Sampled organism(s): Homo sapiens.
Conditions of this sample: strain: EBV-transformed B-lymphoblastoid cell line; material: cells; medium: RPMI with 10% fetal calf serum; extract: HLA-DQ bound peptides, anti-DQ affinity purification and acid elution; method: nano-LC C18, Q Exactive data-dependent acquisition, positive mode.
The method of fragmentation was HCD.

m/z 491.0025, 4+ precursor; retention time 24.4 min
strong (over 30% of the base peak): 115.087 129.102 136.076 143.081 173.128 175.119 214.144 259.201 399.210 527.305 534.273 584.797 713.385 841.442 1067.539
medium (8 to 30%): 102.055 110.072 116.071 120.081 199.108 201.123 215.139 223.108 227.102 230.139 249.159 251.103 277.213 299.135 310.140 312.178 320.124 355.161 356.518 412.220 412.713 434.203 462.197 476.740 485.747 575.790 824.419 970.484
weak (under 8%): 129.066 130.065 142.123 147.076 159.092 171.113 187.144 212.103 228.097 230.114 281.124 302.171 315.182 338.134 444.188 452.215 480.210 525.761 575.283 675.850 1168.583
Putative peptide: AASSYLSLTPEQWKSHR
Estimated confidence: confident
PTMs: none
Elemental formula: C87H133N25O27
Monoisotopic mass: 1959.9803 Da
Mass error: +0.3 ppm
Share of listed intensity explained: 82%
Order taken from the database: S4-Y5, L6-L8
Fragment annotation: [(102.055, "imm. E"), (110.072, "imm. H"), (115.087, "a2"), (136.076, "imm. Y"), (143.081, "b2"), (159.092, "imm. W"), (171.113, "internal TP-CO"), (173.128, "internal LS-CO"), (175.119, "y1"), (187.144, "internal LT-CO"), (199.108, "internal TP"), (201.123, "internal LS"), (212.103, "b3-H2O"), (215.139, "internal LT"), (223.108, "internal SY-CO"), (227.102, "internal PE"), (230.114, "b3"), (251.103, "internal SY"), (299.135, "b4-H2O"), (302.171, "internal SLT"), (312.178, "y2"), (315.182, "internal WK"), (320.124, "internal SSY-H2O"), (338.134, "internal SSY"), (355.161, "internal PEQ"), (356.518, "y8³⁺"), (399.210, "y3"), (412.220, "y6-H2O²⁺"), (412.713, "y6-NH3²⁺"), (444.188, "internal EQW"), (452.215, "a5"), (462.197, "b5-H2O"), (476.740, "y7-H2O²⁺"), (480.210, "b5"), (485.747, "y7²⁺"), (525.761, "y8-NH3²⁺"), (527.305, "y4"), (534.273, "y8²⁺"), (575.283, "b6-H2O"), (575.790, "y9-H2O²⁺"), (584.797, "y9²⁺"), (675.850, "y11-H2O²⁺"), (713.385, "y5"), (824.419, "y6-NH3"), (841.442, "y6"), (970.484, "y7"), (1067.539, "y8"), (1168.583, "y9")]